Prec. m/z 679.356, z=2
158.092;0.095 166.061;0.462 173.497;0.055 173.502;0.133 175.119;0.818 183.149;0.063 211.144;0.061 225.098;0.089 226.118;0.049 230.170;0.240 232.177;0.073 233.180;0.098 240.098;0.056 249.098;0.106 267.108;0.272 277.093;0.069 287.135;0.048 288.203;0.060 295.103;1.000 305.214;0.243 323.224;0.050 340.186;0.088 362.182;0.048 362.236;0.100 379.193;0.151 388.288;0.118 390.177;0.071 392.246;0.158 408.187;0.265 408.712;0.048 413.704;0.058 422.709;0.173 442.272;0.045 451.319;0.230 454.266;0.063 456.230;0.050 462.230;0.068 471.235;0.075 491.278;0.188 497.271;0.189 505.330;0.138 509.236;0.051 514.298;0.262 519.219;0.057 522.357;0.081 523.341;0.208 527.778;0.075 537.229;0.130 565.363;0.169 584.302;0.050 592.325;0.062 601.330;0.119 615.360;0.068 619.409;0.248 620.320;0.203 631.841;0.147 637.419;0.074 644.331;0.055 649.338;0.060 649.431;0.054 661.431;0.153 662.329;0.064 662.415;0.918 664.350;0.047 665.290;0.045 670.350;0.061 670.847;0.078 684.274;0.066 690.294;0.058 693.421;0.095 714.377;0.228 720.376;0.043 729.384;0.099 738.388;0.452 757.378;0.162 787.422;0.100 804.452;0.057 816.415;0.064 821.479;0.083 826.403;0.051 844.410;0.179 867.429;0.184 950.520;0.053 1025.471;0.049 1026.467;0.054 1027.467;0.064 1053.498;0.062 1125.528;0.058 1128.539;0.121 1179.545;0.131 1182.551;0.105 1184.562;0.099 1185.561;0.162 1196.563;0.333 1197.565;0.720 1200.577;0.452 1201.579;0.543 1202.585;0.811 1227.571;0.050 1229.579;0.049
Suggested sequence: [TMTpro]-GEEHSPLER (0.99)
Formula: C51[13C]7H93N15[15N]2O20
Theoretical neutral mass: 1356.6958 Da
From protein: Voltage-dependent L-type calcium channel subunit beta-3 (Cacnb3, P54287)
Protein positions: 389-397
Protein's organism: Rattus norvegicus
Observed mass: 1356.697 Da
Stretches of unproven order: none
Peak assignments:
  175.119 y1
  514.298 y4
  601.330 y5
  738.388 y6
  867.429 y7
  362.236 b1
  491.278 b2
  620.320 b3
  757.378 b4
  379.193 b4²⁺
  844.410 b5
  422.709 b5²⁺
  471.235 b6²⁺
  527.778 b7²⁺
  158.092 y1-NH3
  287.135 y2-NH3
  497.271 y4-NH3
  584.302 y5-NH3
  720.376 y6-H2O
  826.403 b5-H2O
  413.704 b5-H2O²⁺
  462.230 b6-H2O²⁺
  592.325 a3
  729.384 a4
  816.415 a5
  670.350 parent-H2O²⁺
  670.847 parent-NH3²⁺
  340.186 int(PLE)
  305.214 tag ion

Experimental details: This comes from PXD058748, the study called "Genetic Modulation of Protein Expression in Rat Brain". Sample: Rattus norvegicus. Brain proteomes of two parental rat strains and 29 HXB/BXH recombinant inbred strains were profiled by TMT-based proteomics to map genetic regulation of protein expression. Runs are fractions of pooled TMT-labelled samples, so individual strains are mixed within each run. Conditions of this sample: material: whole brain. Digestion protease: trypsin. Fragmentation by HCD; spectra measured on Orbitrap Fusion.